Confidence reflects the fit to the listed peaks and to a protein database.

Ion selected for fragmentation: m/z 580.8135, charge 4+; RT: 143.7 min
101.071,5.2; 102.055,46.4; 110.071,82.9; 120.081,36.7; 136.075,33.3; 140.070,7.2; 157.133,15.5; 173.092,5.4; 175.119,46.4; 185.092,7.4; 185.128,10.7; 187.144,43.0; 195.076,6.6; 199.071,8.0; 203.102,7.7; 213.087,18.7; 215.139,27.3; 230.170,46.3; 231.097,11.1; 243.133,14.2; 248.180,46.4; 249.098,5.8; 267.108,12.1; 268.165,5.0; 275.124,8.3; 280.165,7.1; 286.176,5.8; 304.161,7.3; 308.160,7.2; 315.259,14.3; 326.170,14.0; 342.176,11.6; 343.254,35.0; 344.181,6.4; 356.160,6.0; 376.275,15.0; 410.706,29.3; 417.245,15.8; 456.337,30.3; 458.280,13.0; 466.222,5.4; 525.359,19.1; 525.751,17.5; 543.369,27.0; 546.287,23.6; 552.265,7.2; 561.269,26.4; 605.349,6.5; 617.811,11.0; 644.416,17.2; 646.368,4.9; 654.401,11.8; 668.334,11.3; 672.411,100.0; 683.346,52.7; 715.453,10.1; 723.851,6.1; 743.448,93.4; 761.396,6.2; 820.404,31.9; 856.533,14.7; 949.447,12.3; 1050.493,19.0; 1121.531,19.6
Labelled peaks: 102.06 -> immonium E, 110.07 -> immonium H, 157.13 -> AL-28 internal, 173.09 -> AT internal, 175.12 -> y1, 185.13 -> AL internal, 187.14 -> TL-28 internal, 203.10 -> ET-28 internal, 213.09 -> ET-18 internal, 215.14 -> TL internal, 230.17 -> intact tag, 231.10 -> ET internal, 243.13 -> LE internal, 249.10 -> EH-18 internal, 267.11 -> EH internal, 268.17 -> TLA-18 internal, 275.12 -> HH internal, 286.18 -> TLA internal, 304.16 -> y2, 315.26 -> a1, 326.17 -> LET-18 internal, 342.18 -> y5^2, 343.25 -> b1, 344.18 -> LET internal, 410.71 -> y6^2, 417.25 -> y3, 456.34 -> b2, 466.22 -> y7-18^2, 525.36 -> b3-18, 525.75 -> y8^2, 543.37 -> b3, 546.29 -> y4, 552.27 -> y9-18^2, 561.27 -> y9^2, 617.81 -> y10^2, 644.42 -> a4, 654.40 -> b4-18, 668.33 -> y11^2, 672.41 -> b4, 683.35 -> y5, 715.45 -> a5, 723.85 -> y12-18^2, 743.45 -> b5, 820.40 -> y6, 856.53 -> b6, 949.45 -> y7, 1050.49 -> y8, 1121.53 -> y9
Suggested sequence: [+229.1629]-ILSEALETLATEHHELER (confidence 0.99)
Precursor error: -1.0 ppm; Explained intensity: 84%; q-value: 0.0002; Protein's organism: Mus musculus

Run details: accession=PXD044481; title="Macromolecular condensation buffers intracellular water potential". Sample species: Mus musculus. Recorded for this sample: material: primary lung fibroblasts; tmt channels: control, hypoosmotic, hyperosmotic, low temperature, high temperature (duplicates) mixed in one run. Proteins were proteolysed with trypsin. The peptide ions were fragmented by HCD; the mass spectrometer was Q Exactive.